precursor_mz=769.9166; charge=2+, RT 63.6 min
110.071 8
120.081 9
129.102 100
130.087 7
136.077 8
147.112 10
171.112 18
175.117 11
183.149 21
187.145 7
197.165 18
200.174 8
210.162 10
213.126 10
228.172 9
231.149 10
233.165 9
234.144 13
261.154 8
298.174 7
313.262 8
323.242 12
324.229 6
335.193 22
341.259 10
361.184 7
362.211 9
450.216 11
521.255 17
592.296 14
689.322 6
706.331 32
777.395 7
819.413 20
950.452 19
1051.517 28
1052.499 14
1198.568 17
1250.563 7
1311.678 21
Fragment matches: y1 (147.112), y2 (234.144), y3 (335.193), y4 (450.216), y5 (521.255), y6 (592.296), y7 (706.331), y8 (819.413), y9 (950.452), y10 (1051.517), y11 (1198.568), y12 (1311.678), b2 (228.172), b3 (341.259), y1-H2O (129.102), y1-NH3 (130.087), y7-NH3 (689.322), b2-H2O (210.162), b3-H2O (323.242), b3-NH3 (324.229), a2 (200.174), a3 (313.262), immonium F (120.081)
Possible identities:
1. KVLFTMINAADTSK, probability 99%
PTMs: none
Chemical formula: C68H115N17O21S
Calculated mass: 1537.8174 Da
Explained intensity: 70%
Cleavages seen: 12 of 13
Protein: Iron-compound ABC transporter, iron compound-binding protein (SP_1032, A0A0H2UPT5)
Precursor neutral mass: 1537.819 Da

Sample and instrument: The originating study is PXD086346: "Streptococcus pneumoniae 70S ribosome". The analysed material came from Streptococcus pneumoniae TIGR4. Recorded for this sample: strain: TIGR4; material: purified 70S ribosome; genotype: wild type; extract: in-gel trypsin digest, three gel slices. Proteins were digested with trypsin. Mass spectrometer: Q Exactive HF.